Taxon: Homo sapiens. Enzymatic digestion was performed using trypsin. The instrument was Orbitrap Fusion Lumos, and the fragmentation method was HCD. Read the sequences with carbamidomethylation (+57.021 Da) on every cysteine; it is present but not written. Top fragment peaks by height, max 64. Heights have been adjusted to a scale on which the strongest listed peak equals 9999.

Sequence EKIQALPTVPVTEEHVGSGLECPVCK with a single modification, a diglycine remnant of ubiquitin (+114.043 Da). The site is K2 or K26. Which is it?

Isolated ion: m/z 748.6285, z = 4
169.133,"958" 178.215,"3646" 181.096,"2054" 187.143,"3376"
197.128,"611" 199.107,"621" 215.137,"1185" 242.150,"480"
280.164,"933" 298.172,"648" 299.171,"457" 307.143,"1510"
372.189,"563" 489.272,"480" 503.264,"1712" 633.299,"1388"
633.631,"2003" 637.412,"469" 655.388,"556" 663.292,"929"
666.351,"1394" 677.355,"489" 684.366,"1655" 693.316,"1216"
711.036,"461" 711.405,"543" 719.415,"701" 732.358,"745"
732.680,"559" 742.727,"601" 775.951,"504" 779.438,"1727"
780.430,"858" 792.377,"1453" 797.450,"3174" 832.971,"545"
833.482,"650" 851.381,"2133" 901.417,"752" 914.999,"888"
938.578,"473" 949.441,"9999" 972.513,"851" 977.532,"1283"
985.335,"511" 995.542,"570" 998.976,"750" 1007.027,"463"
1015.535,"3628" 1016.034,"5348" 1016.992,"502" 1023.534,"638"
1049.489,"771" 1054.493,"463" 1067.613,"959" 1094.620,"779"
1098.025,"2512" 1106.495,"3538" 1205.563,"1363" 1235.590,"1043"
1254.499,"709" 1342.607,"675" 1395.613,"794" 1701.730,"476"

The residue carrying it is K2: EK[+114.0429]IQALPTVPVTEEHVGSGLECPVCK. The modification must be on K2, not on K26, to fit b6+ at 797.450, b18++ at 1015.535 and y10+ at 1106.495.

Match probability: 99%
Peak assignments:
m/z 169.133: int VP-CO
m/z 181.096: int PT-H2O
m/z 197.128: int VP
m/z 199.107: int PT
m/z 242.150: int IQ
m/z 307.143: y2+
m/z 372.189: b2+
m/z 489.272: b8-H2O++
m/z 503.264: y4+
m/z 633.299: y17+++
m/z 633.631: y17+++ isotope
m/z 663.292: y5+
m/z 666.351: b5-H2O+
m/z 677.355: b18+++
m/z 684.366: b5+
m/z 693.316: int PVTEEH
m/z 732.358: y20+++
m/z 779.438: b6-H2O+
m/z 780.430: b6-NH3+
m/z 797.450: b6+
m/z 851.381: y15++
m/z 949.441: y17++
m/z 977.532: b8-H2O+
m/z 995.542: b8+
m/z 998.976: y18++
m/z 1015.535: b18++
m/z 1016.034: b18++ isotope
m/z 1094.620: b9+
m/z 1098.025: y20++
m/z 1106.495: y10+
m/z 1205.563: y11+